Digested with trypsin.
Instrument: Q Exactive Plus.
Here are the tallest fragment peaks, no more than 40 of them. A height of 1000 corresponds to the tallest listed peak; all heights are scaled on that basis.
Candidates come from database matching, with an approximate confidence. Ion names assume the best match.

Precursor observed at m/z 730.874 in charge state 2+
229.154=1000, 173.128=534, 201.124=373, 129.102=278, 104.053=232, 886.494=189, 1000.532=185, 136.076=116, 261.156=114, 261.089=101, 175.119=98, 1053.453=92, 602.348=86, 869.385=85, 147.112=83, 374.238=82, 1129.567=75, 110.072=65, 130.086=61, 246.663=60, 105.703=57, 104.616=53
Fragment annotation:
147.112	y1 +K
261.156	y2 +N
374.238	y3 +L
602.348	y5 +EV
886.494	y8 +GNI
1000.532	y9 +N
1129.567	y10 +E
201.124	b2 +SL
129.102	y1-H2O
130.086	y1-NH3
173.128	a2
261.089	int ME
104.053	M immonium
Possible sequences: {"SLMENGNIEVLNK": "firm, 99%"}
Modifications: none | Chemical formula: C61H105N17O22S | Matched intensity: 60% | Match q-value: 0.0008 | Peptide ends: one end was not made by the enzyme | Residues the ladder does not order: S1-L2, G6-I8, E9-V10